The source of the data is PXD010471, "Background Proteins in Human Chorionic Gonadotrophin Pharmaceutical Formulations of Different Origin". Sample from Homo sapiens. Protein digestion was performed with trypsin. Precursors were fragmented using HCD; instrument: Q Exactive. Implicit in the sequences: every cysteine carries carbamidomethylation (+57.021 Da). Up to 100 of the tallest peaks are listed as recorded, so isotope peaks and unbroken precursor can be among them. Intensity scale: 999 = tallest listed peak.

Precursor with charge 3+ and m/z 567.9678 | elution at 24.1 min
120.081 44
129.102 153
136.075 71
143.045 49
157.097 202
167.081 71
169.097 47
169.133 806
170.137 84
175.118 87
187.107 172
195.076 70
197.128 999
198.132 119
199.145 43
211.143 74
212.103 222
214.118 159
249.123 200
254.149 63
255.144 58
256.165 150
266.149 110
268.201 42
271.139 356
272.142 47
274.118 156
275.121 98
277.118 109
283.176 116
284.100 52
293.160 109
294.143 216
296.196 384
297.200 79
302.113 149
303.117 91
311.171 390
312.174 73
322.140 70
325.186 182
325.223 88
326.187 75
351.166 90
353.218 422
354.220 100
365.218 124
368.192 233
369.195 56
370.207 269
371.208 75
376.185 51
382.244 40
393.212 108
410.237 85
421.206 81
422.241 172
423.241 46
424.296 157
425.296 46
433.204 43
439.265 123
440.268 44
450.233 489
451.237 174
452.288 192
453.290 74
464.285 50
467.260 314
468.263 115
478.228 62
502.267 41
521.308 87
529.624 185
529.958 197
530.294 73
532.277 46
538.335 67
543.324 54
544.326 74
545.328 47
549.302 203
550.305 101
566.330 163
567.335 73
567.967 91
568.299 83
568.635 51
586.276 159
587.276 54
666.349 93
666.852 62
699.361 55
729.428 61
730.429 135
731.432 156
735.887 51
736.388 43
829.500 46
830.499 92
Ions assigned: 175.118 [y1 +R], 586.276 [y5], 699.361 [y6 +L], 666.349 [y11^2], 529.624 [y13^3 +VR], 502.267 [b8^2], 255.144 [y2-NH3], 735.887 [y12-NH3^2], 187.107 [a2], 567.967 [prec^3], 120.081 [imm(F)], 529.958 [y13^3+i], 530.294 [y13^3+2i], 568.299 [prec^3+i], 568.635 [prec^3+2i], 587.276 [y5+i], 666.852 [y11^2+i], 736.388 [y12-NH3^2+i]
Likeliest peptide: DVRFESIRLPGCPR (confidence 90%)
Chemical formula: C73H120N24O21S
Theoretical neutral mass: 1700.8781 Da
Share of listed intensity explained: 12%
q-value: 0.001
Observed mass: 1700.882 Da